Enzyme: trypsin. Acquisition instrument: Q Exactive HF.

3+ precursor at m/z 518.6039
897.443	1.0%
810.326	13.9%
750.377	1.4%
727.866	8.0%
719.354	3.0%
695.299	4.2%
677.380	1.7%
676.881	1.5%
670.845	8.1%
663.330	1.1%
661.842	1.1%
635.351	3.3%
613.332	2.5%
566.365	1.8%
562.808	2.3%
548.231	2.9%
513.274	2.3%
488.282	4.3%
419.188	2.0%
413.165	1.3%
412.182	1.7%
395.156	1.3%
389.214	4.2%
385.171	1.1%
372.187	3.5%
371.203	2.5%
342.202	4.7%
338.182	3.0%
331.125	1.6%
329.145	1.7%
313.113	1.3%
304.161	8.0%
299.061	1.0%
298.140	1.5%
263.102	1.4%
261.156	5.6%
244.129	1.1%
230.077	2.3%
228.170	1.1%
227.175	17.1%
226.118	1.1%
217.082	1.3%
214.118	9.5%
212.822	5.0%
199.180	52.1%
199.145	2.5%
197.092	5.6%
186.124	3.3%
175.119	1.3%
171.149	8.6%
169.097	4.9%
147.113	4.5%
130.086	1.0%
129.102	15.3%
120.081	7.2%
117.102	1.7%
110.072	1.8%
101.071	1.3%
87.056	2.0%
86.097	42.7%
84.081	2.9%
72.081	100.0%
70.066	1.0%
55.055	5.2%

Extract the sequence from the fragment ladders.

The uncharged mass of the precursor at m/z 518.6039 (3+) is 1552.790 Da.

y ladder as read from the C-terminus, with water plus a proton (19.018) as the base:
y1 147.113: +128.095 = K
y2 261.156: +114.043 = N
y3 389.214: +128.058 = Q
y4 488.282: +99.068 = V
y5 635.351: +147.069 = F
y6 750.377: +115.026 = D
y7 897.443: +147.066 = F
Final y -> MH+: 656.35 = a gap that this step does not resolve

The b series goes from the N-terminus, and its starting value is a proton (1.007):
b2 214.118: +213.111 = a gap that fits G + R, or N + V (order open)
b3 329.145: +115.027 = D

b 329.145 plus y 897.443 differs from the neutral mass plus two protons by 328.22 = a gap that this step does not resolve

Result: (213.111 Da)D(328.22 Da)FDFVQNK, incomplete where a mass is shown.

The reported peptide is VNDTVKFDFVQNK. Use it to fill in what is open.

Gap 213.111 -> VN (213.111)
Gap 328.22 -> TVK (328.211)
Total: 1552.789 Da calculated, 1552.790 Da from the precursor.

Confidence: 99%
Labelled peaks: 72.081 (Imm-V), 129.102 (y1-H2O), 214.118 (b2), 670.845 (y11++), 727.866 (y12++), 120.081 (Imm-F), 197.092 (b2-NH3), 261.156 (y2), 147.113 (y1), 488.282 (y4), 389.214 (y3), 372.187 (y3-NH3), 186.124 (a2), 635.351 (y5), 719.354 (y12-NH3++), 84.081 (Imm-K-NH3), 613.332 (y10++), 371.203 (y3-H2O), 230.077 (int ND), 562.808 (y9++), 513.274 (y8++), 87.056 (Imm-N), 329.145 (b3), 412.182 (b4-H2O), 331.125 (int NDT), 750.377 (y6), 263.102 (int FD), 413.165 (b4-NH3), 101.071 (Imm-Q), 313.113 (int NDT-H2O), 217.082 (int DT), 228.170 (int VK), 661.842 (y11-H2O++), 244.129 (y2-NH3), 130.086 (y1-NH3), 897.443 (y7)
Probably mixed in: LIDFEDER, charge 2, m/z 518.75; its peaks: 175.119 (y1), 227.175 (b2), 304.161 (y2), 342.202 (b3), 419.188 (y3), 548.231 (y4), 695.299 (y5), 810.326 (y6)